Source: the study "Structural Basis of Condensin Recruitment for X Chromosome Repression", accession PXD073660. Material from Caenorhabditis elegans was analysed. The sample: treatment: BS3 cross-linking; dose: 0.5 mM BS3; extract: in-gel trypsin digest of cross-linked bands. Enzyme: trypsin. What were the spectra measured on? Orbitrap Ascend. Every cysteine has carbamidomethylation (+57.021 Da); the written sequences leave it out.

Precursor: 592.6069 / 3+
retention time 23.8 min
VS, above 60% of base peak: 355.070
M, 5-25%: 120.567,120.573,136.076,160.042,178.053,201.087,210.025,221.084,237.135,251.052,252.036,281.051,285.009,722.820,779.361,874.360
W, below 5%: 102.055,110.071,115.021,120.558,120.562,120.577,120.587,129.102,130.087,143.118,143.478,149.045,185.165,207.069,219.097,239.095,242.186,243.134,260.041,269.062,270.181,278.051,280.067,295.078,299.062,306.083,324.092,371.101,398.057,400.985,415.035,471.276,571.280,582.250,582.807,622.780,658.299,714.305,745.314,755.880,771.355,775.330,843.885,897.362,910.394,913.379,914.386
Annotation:
102.055	immonium E
110.071	immonium H
136.076	immonium Y
201.087	y2-H2O
219.097	y2
237.135	b2
582.250	b5
622.780	b10++
658.299	b11++
714.305	b12-NH3++
722.820	b12++
745.314	b6
779.361	b13++
843.885	b14++
874.360	b7
Proposed peptide: VHSEEYEKNQAEIEA (confidence 99%)
Elemental formula: C75H114N20O30 | Theoretical neutral mass: 1774.8010 Da | Precursor error: -1.2 ppm | Bond coverage: 9 of 14 | From protein: Mitotic chromosome and X-chromosome-associated protein mix-1 (mix-1, Q09591) | Observed mass: 1774.799 Da | Specificity: one end was not made by the enzyme